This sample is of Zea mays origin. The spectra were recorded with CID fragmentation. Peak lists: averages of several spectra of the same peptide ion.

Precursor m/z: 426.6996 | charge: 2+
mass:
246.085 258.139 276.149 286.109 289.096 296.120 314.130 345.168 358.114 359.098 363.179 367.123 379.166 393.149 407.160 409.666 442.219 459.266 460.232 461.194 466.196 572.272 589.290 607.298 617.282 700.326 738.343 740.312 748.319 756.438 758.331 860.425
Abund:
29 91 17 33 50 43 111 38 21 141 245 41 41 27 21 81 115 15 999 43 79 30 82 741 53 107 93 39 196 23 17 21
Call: NMFPSEK
P(correct): 99%
Chemical formula: C37H57N9O12S; Monoisotopic mass: 851.3847 Da; Share of listed intensity explained: 70%
Labelled peaks:
m/z 276.149: y2
m/z 363.179: y3
m/z 460.232: y4
m/z 607.298: y5
m/z 246.085: b2
m/z 393.149: b3
m/z 258.139: y2-H2O
m/z 345.168: y3-H2O
m/z 442.219: y4-H2O
m/z 589.290: y5-H2O
m/z 296.120: int PSE-H2O
m/z 314.130: int PSE
m/z 461.194: int FPSE